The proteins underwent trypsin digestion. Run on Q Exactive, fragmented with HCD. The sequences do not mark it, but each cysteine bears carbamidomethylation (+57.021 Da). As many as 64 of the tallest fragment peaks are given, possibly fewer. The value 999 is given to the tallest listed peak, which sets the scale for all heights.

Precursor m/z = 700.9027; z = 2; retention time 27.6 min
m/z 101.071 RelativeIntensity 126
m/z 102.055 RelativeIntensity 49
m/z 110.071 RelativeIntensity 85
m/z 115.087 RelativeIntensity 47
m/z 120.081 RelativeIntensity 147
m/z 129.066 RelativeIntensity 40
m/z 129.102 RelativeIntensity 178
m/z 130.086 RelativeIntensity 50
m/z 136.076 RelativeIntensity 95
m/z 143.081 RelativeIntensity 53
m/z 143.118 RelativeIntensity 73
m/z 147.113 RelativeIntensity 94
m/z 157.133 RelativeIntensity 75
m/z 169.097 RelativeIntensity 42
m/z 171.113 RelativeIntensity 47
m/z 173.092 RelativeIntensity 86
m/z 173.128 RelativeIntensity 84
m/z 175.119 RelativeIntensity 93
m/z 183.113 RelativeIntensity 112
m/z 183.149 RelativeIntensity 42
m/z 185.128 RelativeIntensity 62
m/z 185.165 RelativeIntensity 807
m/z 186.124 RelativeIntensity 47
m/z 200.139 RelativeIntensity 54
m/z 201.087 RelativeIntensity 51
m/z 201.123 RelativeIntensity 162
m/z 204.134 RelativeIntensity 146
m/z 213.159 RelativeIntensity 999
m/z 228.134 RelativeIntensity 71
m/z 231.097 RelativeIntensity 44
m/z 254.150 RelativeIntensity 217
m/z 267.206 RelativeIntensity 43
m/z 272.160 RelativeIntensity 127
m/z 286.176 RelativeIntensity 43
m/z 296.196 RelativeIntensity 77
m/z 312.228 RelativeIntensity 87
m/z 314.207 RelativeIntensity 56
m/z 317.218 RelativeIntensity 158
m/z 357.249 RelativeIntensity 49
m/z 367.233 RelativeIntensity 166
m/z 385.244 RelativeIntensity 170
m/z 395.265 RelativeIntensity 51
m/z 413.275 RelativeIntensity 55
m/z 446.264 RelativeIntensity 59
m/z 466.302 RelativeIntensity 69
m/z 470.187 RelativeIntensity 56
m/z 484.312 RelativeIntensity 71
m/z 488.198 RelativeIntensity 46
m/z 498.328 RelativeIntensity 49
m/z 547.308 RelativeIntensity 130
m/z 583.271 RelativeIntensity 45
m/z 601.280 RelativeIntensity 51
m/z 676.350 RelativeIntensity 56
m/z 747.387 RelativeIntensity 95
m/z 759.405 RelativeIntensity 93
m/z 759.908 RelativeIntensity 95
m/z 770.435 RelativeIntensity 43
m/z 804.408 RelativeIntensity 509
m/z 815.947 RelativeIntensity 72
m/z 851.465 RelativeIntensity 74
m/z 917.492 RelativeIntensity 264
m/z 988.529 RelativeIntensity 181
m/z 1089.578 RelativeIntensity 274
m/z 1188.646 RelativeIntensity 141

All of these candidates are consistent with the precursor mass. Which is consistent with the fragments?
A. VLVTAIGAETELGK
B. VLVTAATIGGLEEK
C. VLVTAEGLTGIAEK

A

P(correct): 99%
Fragment assignments:
147.113: y1 +K
204.134: y2 +G
317.218: y3 +L
446.264: y4 +E
547.308: y5 +T
676.350: y6 +E
747.387: y7 +A
804.408: y8 +G
917.492: y9 +I
988.529: y10 +A
1089.578: y11 +T
1188.646: y12 +V
213.159: b2 +VL
312.228: b3 +V
413.275: b4 +T
484.312: b5 +A
129.102: y1-H2O
130.086: y1-NH3
186.124: y2-H2O
395.265: b4-H2O
466.302: b5-H2O
185.165: a2
101.071: internal-GA-CO
129.066: internal-GA
143.118: internal-IG-CO
157.133: internal-AI-CO
171.113: internal-IG
173.092: internal-TA
173.128: internal-VT-CO
183.113: internal-VT-H2O
185.128: internal-AI
201.087: internal-AE
201.123: internal-VT
231.097: internal-ET
254.150: internal-VTA-H2O
272.160: internal-VTA
286.176: internal-TAI
296.196: internal-LVT-H2O
314.207: internal-LVT
385.244: internal-LVTA
102.055: E immonium